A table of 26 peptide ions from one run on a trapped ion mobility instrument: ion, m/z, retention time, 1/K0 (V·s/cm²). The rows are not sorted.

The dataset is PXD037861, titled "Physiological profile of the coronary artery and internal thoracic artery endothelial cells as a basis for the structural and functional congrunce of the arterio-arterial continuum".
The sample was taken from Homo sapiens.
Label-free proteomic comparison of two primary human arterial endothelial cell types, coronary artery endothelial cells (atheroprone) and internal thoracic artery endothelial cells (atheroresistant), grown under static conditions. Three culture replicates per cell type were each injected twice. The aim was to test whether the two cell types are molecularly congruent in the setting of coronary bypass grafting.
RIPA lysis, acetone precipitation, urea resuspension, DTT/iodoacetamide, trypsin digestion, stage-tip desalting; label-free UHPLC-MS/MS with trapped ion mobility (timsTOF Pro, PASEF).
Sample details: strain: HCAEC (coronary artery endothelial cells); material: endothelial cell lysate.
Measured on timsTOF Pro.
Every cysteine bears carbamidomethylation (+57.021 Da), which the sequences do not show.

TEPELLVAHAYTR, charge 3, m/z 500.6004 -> 1/K0 0.859, RT 20.9 min
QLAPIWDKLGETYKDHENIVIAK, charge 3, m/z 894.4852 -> 1/K0 1.105, RT 30.5 min
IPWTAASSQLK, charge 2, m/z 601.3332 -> 1/K0 0.942, RT 20.8 min
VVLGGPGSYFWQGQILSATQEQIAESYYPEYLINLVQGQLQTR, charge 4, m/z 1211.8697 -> 1/K0 1.273, RT 47.2 min
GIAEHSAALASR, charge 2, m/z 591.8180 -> 1/K0 0.968, RT 15.5 min
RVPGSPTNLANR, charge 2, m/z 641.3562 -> 1/K0 0.972, RT 10.2 min
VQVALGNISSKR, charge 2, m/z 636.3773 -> 1/K0 1.021, RT 15.0 min
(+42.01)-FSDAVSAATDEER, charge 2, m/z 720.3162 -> 1/K0 1.032, RT 23.5 min
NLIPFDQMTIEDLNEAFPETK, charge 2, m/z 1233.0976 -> 1/K0 1.275, RT 42.6 min
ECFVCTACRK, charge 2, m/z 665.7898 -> 1/K0 0.970, RT 10.1 min
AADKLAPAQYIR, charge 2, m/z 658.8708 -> 1/K0 1.010, RT 16.6 min
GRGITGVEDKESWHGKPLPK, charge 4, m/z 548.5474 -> 1/K0 0.882, RT 12.8 min
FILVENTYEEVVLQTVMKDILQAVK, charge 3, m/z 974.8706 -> 1/K0 1.193, RT 47.4 min
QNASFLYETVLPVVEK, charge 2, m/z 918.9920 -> 1/K0 1.151, RT 36.5 min
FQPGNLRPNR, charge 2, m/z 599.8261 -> 1/K0 0.956, RT 11.7 min
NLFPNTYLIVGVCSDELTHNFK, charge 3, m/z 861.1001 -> 1/K0 1.095, RT 38.9 min
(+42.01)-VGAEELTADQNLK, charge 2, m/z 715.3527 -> 1/K0 1.000, RT 16.2 min
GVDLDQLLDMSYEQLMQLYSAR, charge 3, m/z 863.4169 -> 1/K0 1.079, RT 47.2 min
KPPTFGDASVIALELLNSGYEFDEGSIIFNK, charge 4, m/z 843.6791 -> 1/K0 1.082, RT 46.8 min
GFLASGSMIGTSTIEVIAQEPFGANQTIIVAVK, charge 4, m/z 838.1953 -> 1/K0 1.059, RT 46.7 min
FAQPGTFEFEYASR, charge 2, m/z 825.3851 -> 1/K0 1.070, RT 27.2 min
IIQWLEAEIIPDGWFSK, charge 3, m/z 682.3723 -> 1/K0 0.980, RT 46.1 min
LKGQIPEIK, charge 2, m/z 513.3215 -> 1/K0 0.882, RT 13.6 min
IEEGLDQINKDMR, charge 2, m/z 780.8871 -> 1/K0 1.080, RT 18.2 min
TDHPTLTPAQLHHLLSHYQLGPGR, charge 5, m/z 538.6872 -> 1/K0 0.895, RT 27.9 min
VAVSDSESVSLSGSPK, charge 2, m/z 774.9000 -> 1/K0 1.082, RT 18.9 min